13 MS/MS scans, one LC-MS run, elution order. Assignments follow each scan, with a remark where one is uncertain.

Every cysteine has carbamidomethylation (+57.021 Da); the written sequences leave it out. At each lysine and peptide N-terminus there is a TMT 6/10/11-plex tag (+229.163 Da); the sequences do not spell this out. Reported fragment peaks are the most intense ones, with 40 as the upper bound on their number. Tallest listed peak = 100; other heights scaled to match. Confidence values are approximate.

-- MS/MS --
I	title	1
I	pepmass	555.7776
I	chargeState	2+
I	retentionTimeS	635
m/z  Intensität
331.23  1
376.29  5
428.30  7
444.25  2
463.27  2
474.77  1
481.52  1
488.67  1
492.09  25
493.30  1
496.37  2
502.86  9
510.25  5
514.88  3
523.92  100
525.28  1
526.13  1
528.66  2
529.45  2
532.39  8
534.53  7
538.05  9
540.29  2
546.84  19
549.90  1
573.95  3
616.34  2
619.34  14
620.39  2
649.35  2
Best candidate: none found

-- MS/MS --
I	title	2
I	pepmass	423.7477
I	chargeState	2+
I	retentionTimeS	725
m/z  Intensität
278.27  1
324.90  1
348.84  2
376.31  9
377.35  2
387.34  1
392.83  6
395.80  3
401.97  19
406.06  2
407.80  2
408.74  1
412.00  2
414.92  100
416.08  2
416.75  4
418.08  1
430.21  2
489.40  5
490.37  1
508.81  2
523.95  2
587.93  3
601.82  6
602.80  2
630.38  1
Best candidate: no confident match

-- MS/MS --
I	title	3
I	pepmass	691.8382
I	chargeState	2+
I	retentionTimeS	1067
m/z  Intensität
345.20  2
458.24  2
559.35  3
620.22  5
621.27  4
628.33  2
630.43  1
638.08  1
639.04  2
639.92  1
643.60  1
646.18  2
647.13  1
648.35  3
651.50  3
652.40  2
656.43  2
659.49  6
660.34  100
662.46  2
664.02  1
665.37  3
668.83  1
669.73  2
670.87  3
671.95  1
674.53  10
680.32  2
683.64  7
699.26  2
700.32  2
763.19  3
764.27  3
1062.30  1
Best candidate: not identified

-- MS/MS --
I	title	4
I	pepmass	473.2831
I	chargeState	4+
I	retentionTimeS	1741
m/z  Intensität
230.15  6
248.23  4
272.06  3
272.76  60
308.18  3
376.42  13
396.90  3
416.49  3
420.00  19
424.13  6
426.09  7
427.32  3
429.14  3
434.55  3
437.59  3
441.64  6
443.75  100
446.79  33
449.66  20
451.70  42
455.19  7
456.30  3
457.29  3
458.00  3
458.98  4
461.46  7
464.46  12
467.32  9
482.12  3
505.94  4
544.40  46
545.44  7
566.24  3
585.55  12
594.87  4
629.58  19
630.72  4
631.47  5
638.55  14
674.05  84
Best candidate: not identified

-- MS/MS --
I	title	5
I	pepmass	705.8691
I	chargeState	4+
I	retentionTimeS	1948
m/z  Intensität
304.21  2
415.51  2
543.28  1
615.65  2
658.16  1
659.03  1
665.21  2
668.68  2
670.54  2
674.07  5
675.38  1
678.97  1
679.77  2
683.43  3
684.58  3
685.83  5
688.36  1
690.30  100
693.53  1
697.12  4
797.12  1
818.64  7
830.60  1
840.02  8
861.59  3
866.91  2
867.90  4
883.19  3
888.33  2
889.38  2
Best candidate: LKEQQTEM(ox)EAIQAQREEER
P(correct): 80%
Close rivals: none
Labelled peaks: 683.43 b2-17

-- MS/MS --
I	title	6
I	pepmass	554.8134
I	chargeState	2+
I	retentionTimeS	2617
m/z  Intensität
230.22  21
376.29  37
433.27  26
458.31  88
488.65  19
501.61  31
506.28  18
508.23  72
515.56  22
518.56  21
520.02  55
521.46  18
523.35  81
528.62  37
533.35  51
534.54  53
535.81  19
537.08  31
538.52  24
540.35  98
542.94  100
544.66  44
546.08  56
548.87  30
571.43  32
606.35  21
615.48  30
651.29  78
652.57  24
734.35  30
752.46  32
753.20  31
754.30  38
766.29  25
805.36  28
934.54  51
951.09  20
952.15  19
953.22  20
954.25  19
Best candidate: IDIYAER
P(correct): 90%
Close rivals: none
Bond coverage: 6 of 6
Labelled peaks: 458.31 b2 | 546.08 precursor-18^2 | 571.43 b3 | 651.29 y5 | 734.35 b4 | 766.29 y6 | 805.36 b5 | 934.54 b6

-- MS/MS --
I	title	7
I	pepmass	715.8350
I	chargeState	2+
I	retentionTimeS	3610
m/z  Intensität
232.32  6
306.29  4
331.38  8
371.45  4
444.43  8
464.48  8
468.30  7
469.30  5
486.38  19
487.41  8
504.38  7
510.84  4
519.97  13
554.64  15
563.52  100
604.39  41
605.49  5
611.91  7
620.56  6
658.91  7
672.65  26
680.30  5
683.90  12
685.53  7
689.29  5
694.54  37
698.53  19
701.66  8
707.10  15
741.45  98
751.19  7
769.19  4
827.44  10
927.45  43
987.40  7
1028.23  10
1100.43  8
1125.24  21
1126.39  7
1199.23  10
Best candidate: unknown

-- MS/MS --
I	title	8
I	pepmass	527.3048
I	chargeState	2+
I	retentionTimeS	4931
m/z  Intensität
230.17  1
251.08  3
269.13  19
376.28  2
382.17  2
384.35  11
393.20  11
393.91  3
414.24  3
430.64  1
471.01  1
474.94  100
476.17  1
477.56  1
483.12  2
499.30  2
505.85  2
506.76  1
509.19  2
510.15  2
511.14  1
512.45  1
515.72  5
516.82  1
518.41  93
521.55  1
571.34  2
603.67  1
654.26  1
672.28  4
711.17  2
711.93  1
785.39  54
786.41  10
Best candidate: EVITIYS
P(correct): 45%
Close rivals: none
Labelled peaks: 251.08 y2-18 | 269.13 y2 | 483.12 y4 | 518.41 precursor-18^2 | 571.34 b3 | 672.28 b4 | 785.39 b5 | 786.41 b5 M+1

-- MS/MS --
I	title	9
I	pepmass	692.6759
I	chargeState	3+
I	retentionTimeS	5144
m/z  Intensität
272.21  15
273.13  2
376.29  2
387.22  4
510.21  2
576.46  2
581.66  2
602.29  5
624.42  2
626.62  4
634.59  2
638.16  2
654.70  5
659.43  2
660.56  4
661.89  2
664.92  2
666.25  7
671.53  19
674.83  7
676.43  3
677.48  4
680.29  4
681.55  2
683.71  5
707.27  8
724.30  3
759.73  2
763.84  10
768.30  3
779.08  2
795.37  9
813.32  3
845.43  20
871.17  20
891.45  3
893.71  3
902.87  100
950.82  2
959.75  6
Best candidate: no peptide assigned

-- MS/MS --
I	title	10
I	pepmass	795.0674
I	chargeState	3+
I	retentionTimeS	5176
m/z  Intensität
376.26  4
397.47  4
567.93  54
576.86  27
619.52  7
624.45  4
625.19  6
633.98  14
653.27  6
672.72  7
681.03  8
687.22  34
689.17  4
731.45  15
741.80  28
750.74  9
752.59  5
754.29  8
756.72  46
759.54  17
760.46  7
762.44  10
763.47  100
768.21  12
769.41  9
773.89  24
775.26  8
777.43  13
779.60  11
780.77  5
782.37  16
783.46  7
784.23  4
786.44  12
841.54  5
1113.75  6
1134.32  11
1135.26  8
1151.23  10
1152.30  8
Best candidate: no reliable match

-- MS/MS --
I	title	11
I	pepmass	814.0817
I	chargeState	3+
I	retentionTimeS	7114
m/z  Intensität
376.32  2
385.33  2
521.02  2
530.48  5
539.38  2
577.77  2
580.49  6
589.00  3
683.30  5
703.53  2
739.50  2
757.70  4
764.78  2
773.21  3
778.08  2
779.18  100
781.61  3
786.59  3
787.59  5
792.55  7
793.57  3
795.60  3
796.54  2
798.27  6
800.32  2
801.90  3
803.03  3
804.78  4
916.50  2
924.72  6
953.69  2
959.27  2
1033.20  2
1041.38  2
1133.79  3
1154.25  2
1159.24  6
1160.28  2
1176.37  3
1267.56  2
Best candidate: no confident match

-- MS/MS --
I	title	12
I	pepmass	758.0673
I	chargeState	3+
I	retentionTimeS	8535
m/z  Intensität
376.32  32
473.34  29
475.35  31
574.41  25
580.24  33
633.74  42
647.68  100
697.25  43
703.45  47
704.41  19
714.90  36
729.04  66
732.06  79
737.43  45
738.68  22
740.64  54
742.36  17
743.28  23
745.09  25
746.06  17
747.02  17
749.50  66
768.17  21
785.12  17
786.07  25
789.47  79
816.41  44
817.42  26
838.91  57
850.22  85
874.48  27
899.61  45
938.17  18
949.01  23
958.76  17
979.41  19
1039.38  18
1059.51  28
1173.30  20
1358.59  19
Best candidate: EFGTEFTDHYIEVVK
P(correct): 90%
Close rivals: none
Bond coverage: 7 of 14
Labelled peaks: 376.32 y1 | 475.35 y2 | 574.41 y3 | 647.68 b9^2 | 703.45 y4 | 704.41 y4 M+1 | 729.04 b10^2 | 740.64 y10^2 | 785.12 b11^2 | 816.41 y5 | 817.42 y5 M+1 | 850.22 b12^2 | 899.61 b13^2

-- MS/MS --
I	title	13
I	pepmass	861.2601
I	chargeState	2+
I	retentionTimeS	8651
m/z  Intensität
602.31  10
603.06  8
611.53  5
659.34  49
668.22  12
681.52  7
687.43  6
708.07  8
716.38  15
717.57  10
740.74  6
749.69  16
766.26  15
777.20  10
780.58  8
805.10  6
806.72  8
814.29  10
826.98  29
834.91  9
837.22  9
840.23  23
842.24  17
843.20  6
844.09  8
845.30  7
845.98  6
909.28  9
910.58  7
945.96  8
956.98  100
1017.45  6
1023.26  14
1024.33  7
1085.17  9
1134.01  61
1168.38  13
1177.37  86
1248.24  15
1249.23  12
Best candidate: unassigned

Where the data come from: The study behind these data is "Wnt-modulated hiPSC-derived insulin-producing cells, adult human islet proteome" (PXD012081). Species: Homo sapiens. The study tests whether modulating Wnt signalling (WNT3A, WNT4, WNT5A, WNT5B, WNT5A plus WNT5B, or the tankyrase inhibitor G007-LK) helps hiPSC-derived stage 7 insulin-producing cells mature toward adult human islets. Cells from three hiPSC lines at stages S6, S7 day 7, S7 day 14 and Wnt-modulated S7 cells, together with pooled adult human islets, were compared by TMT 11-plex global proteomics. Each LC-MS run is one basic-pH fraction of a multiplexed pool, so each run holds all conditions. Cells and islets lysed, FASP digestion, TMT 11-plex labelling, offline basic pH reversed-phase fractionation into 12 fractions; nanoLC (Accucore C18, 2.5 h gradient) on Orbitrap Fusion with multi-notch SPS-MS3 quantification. enzyme=trypsin. MS instrument: Orbitrap Fusion | fragmentation: CID. MS2 resolution: low (0.5 m/z tolerance).